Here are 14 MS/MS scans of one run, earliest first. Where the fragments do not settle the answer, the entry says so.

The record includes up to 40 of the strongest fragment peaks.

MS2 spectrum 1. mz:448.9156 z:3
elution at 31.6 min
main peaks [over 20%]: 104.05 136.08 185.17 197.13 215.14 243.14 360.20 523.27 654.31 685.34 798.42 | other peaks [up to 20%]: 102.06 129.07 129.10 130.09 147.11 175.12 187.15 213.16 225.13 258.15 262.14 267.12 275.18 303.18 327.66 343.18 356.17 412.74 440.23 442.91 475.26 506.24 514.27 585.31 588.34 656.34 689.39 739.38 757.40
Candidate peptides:
* LREDAATLAEQK	90%
Mods: none | Calculated mass: 1343.7045 Da | Intensity explained: 12% | Cleavages seen: 7 of 11 | Taxon: Carnobacterium maltaromaticum | Order taken from the database: L1-D4, A9-E10
Fragment matches:
imm. E: 102.06
y1-H2O: 129.10
y1-NH3: 130.09
y1: 147.11
y2-NH3: 258.15
y2: 275.18
prec-H2O+++: 442.91
y4: 475.26
b4: 514.27
b5: 585.31
y5: 588.34
b6: 656.34
y6: 689.39
b7-H2O: 739.38
b7: 757.40

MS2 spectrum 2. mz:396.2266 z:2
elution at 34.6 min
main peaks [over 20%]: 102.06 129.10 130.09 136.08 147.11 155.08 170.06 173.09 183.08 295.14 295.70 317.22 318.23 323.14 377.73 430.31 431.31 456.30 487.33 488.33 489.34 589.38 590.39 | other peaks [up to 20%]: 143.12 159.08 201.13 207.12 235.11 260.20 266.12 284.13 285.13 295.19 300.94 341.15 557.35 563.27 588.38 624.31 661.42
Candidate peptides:
* YATPALR	80%
Fragment matches:
imm. Y: 136.08
a2: 207.12
b2: 235.11
y4: 456.30
y5: 557.35

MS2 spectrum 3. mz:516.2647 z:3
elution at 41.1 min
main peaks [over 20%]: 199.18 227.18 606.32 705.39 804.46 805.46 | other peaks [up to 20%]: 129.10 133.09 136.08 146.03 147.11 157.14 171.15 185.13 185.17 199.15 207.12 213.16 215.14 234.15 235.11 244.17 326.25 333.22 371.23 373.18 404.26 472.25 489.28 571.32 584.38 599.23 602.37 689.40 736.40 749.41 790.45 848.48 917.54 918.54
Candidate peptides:
* AHGEGM[Oxidation]IVDTIYPK	90%
Mods: oxidation on M6 | Calculated mass: 1545.7497 Da | Intensity explained: 5% | Cleavages seen: 4 of 13 | Taxon: Carnobacterium maltaromaticum | Order taken from the database: A1-M6, I7-V8, D9-Y12
Fragment matches:
imm. Y: 136.08
y1: 147.11
y2: 244.17
b6: 599.23
y6: 736.40

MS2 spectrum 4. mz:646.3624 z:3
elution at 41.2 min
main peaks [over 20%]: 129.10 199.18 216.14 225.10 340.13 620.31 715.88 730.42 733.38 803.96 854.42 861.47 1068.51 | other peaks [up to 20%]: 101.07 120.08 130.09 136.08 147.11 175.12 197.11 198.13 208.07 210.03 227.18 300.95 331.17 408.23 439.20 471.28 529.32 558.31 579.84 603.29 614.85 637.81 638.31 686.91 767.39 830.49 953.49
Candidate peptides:
* SKDFSTLTQVPSTTIRR	90%
Mods: none | Calculated mass: 1936.0378 Da | Intensity explained: 32% | Cleavages seen: 7 of 16 | Taxon: Carnobacterium maltaromaticum | Order taken from the database: S1-K2, T6-L7, T8-V10, P11-R16
Fragment matches:
imm. Q: 101.07
imm. F: 120.08
y1: 175.12
b2-H2O: 198.13
b2: 216.14
b3: 331.17
y10++: 579.84
y12++: 686.91
y13++: 730.42
y14++: 803.96
y7: 830.49
y15++: 861.47
Probably mixed in: SHDVSFPDNFK/2 at m/z 646.81, with y1 147.11, b2 225.10, b3 340.13, y3 408.23, b4 439.20, y5 620.31, y7 854.42, y8 953.49, y9 1068.51

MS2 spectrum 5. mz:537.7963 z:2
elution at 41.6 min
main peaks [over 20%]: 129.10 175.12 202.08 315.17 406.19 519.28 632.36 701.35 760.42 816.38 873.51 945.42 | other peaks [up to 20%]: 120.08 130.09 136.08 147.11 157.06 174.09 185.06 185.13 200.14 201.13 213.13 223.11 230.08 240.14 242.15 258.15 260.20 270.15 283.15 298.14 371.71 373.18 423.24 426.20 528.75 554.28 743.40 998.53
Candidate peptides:
* SNIQLIC[Carbamidomethyl]AR	99%
Mods: carbamidomethylation on C7 | Calculated mass: 1073.5652 Da | Intensity explained: 52% | Cleavages seen: 6 of 8 | Taxon: Carnobacterium maltaromaticum | Order taken from the database: S1-N2, C7-A8
Fragment matches:
a2: 174.09
y1: 175.12
b2-NH3: 185.06
b2: 202.08
internal IQ: 242.15
b3-NH3: 298.14
b3: 315.17
y3: 406.19
b4-NH3: 426.20
y4: 519.28
y5: 632.36
y6-NH3: 743.40
y6: 760.42
y7: 873.51
Probably mixed in: KEDFMTFR/2 at m/z 537.27, with b2 258.15, b3 373.18, y3 423.24, y4 554.28, y5 701.35, y6 816.38, y7 945.42

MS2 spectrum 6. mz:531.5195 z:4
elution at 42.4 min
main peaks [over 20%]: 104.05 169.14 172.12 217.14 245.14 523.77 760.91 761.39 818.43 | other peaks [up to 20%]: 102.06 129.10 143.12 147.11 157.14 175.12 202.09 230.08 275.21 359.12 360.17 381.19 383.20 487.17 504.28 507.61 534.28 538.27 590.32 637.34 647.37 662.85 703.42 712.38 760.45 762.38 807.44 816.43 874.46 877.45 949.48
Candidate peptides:
* MLNDEPVEAHILPC[Carbamidomethyl]GGDKK	99%
Mods: carbamidomethylation on C14 | Calculated mass: 2122.0187 Da | Intensity explained: 55% | Cleavages seen: 9 of 18 | Taxon: Carnobacterium maltaromaticum | Order taken from the database: M1-L2, N3-E5, E8-I11, P13-C14, G15-D17
Fragment matches:
imm. E: 102.06
imm. M: 104.05
y1-H2O: 129.10
y1: 147.11
internal ND-CO: 202.09
a2: 217.14
internal ND: 230.08
b2: 245.14
y2: 275.21
internal NDE: 359.12
y7++: 381.19
internal PC[Carbamidomethyl]GGD: 487.17
y5: 504.28
y14+++: 507.61
internal PVEAH: 534.28
y12++: 662.85
y13++: 712.38
y14++: 760.91
y15-H2O++: 816.43
y8: 874.46

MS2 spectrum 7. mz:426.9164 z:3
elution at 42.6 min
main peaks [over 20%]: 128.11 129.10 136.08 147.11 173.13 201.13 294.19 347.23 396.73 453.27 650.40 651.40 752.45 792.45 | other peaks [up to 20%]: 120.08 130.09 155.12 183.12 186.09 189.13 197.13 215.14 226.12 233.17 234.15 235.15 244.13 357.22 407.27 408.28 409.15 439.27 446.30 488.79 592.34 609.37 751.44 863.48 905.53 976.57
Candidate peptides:
* AKAHLEAAIANLG	90%
Mods: none | Calculated mass: 1277.7092 Da | Intensity explained: 17% | Cleavages seen: 4 of 12 | Taxon: Carnobacterium maltaromaticum | Order taken from the database: A1-A8, L12-G13
Fragment matches:
b2-NH3: 183.12
y2: 189.13
b8++: 396.73
b9++: 453.27
b10++: 488.79
b8: 792.45
b9: 905.53
b10: 976.57

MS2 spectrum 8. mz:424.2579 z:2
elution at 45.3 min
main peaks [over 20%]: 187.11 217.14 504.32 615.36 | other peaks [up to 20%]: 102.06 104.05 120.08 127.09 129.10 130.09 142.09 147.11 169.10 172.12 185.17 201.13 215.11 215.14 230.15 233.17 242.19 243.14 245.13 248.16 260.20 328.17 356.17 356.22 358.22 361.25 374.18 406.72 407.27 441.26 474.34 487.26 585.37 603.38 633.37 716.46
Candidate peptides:
* MIELITK	95%
Mods: none | Calculated mass: 846.4885 Da | Intensity explained: 31% | Cleavages seen: 6 of 6 | Order taken from the database: none
Fragment matches:
imm. E: 102.06
imm. M: 104.05
y1-H2O: 129.10
y1-NH3: 130.09
y1: 147.11
a2: 217.14
y2-H2O: 230.15
b2: 245.13
y2: 248.16
b3-H2O: 356.17
internal IEL: 356.22
y3: 361.25
b3: 374.18
y4: 474.34
b4: 487.26
y5-H2O: 585.37
y5: 603.38
y6: 716.46

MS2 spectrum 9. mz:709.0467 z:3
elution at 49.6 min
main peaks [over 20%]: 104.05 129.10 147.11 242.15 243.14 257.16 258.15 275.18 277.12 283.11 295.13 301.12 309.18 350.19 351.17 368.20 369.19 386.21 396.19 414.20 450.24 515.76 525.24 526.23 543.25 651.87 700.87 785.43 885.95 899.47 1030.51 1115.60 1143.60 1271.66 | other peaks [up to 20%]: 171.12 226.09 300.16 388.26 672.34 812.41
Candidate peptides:
* GALLFGSHDHQFIQTIANR	60%
Fragment matches:
b3: 242.15
y14++: 812.41
y15++: 885.95

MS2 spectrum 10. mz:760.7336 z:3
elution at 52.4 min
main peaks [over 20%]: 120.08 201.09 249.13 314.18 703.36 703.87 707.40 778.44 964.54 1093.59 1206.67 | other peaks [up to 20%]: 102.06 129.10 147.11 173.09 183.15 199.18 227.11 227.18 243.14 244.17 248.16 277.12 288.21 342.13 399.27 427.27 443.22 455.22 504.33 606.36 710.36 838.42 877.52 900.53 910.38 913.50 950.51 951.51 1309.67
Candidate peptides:
* FEDNQLYINDKPVAEPFLK	90%
Mods: none | Calculated mass: 2279.1474 Da | Intensity explained: 19% | Cleavages seen: 4 of 18 | Taxon: Carnobacterium maltaromaticum | Order taken from the database: F1-E2, D3-K11, P12-E15, P16-L18
Fragment matches:
imm. E: 102.06
imm. F: 120.08
y1-H2O: 129.10
y1: 147.11
a2: 249.13
b2: 277.12
y4: 504.33
y8: 900.53
Probably mixed in: AELIESVATSTGLTK/2 at m/z 760.42, with b2 201.09, y2 248.16, b3 314.18, y6 606.36, y7 707.40, y8 778.44, y10 964.54, y11 1093.59, y12 1206.67

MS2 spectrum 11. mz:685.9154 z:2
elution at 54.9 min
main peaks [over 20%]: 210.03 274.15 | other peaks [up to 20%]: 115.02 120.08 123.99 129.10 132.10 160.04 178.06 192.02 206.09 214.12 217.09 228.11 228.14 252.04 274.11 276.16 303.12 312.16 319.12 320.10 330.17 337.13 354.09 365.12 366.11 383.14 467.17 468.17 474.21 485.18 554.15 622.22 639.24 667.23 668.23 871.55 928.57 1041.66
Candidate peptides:
* DTIIGPLWSLKK	90%
Mods: none | Calculated mass: 1369.7969 Da | Intensity explained: 11% | Cleavages seen: 4 of 11 | Taxon: Carnobacterium maltaromaticum | Order taken from the database: D1-T2, P6-K12
Fragment matches:
y1-H2O: 129.10
b2: 217.09
b3-H2O: 312.16
b3: 330.17
y7: 871.55
y8: 928.57
y9: 1041.66

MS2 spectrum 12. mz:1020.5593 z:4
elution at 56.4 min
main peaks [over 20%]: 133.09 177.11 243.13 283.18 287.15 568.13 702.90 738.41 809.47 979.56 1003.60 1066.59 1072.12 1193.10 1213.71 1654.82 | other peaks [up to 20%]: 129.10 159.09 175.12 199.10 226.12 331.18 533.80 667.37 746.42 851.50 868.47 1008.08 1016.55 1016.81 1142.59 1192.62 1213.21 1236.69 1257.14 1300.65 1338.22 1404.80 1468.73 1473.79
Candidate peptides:
* NAIDVGSRPWGESVWPGKPVLVGSVSPAGISGALANHQIR	90%
Mods: none | Calculated mass: 4078.1501 Da | Intensity explained: 47% | Cleavages seen: 12 of 39 | Taxon: Carnobacterium maltaromaticum | Order taken from the database: N1-V14, P16-K18, P19-V25, P27-A28, G29-I30, G32-A33, N36-I39
Fragment matches:
imm. W: 159.09
y1: 175.12
internal PAG: 226.12
internal PGK: 283.18
y10++: 533.80
y5: 667.37
y14++: 702.90
y6: 738.41
y15++: 746.42
y7: 851.50
y9: 979.56
y10: 1066.59
y22++: 1072.12
y25++: 1213.21
y25++ isotope: 1213.71
y12: 1236.69
b26++: 1338.22
y14: 1404.80
b14: 1468.73
b15: 1654.82

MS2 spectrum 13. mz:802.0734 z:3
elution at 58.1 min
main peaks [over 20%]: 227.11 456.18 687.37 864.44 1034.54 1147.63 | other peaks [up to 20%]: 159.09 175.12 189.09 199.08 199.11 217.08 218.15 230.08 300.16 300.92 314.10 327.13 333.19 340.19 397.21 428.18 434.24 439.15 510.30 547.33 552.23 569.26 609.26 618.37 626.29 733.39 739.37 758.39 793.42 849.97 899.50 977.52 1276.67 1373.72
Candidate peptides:
* DTDSGMVLGDLVYHDQELVVAK	60%
Fragment matches:
a2: 189.09
b2-H2O: 199.08
b2: 217.08
y2: 218.15
b3-H2O: 314.10
y14++: 793.42
y15++: 849.97
y16++: 899.50
Probably mixed in: DNPEIGIMDAITASR/2 at m/z 801.90, with y1 175.12, b2 230.08, b3 327.13, y3 333.19, y4 434.24, b4 456.18, y5 547.33, b5 569.26, y6 618.37, b6 626.29, y7 733.39, b7 739.37, y8 864.44, y9 977.52, y10 1034.54, y11 1147.63, y12 1276.67, y13 1373.72

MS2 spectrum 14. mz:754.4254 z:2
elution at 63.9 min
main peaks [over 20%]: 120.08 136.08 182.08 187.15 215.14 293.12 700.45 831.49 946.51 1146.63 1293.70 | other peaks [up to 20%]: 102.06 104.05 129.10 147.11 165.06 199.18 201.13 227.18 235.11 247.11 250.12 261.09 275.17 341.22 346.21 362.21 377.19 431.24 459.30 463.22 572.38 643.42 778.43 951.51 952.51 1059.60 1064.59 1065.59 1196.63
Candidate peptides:
* TIFSLDMGALIAGAK	99%
Mods: none | Calculated mass: 1506.8116 Da | Intensity explained: 68% | Cleavages seen: 12 of 14 | Order taken from the database: T1-I2, G13-A14
Fragment matches:
imm. M: 104.05
imm. F: 120.08
y1-H2O: 129.10
y1: 147.11
a2: 187.15
internal LI-CO: 199.18
y2-NH3: 201.13
b2: 215.14
internal LI: 227.18
internal FS: 235.11
y3: 275.17
y4: 346.21
b3: 362.21
b4-H2O: 431.24
y5: 459.30
internal FSLD: 463.22
y6: 572.38
y7: 643.42
y8: 700.45
y9: 831.49
y10: 946.51
y11: 1059.60
y12: 1146.63
y13: 1293.70

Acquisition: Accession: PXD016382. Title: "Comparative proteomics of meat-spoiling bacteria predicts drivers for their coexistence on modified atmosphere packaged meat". Experimental condition: material: bacterial cells; medium: meat simulation medium; time: exponential growth phase. enzyme=trypsin. The peptide ions were fragmented by HCD; the mass spectrometer was Q Exactive HF-X.